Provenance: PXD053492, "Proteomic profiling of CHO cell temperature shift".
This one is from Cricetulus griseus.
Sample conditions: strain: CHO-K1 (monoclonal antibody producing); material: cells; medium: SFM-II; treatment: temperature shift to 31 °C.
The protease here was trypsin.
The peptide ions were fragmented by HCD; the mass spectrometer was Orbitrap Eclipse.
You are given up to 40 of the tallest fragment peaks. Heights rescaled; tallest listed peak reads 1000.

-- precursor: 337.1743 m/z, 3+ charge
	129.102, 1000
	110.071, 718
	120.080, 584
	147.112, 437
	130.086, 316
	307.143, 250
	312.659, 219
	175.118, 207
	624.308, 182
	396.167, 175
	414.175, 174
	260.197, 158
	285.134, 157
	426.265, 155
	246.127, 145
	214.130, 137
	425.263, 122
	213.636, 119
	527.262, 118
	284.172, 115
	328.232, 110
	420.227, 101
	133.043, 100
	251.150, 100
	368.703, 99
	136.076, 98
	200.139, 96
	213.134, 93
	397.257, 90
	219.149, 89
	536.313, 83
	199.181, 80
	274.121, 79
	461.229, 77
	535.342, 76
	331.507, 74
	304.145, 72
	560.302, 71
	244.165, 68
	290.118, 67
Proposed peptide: AKFENLC(cam)K
Probability: 0.99
PTMs: carbamidomethylation on C7
Formula: C44H72N12O13S
Intensity explained: 43%
Bonds covered: 4 of 7
Precursor neutral mass: 1008.501 Da
Identified fragments:
120.080 → imm. F
129.102 → y1-H2O
130.086 → y1-NH3
133.043 → imm. C(cam)
147.112 → y1
200.139 → b2
290.118 → y2-NH3
307.143 → y2
331.507 → p-NH3^3+
420.227 → y3
461.229 → y7-NH3^2+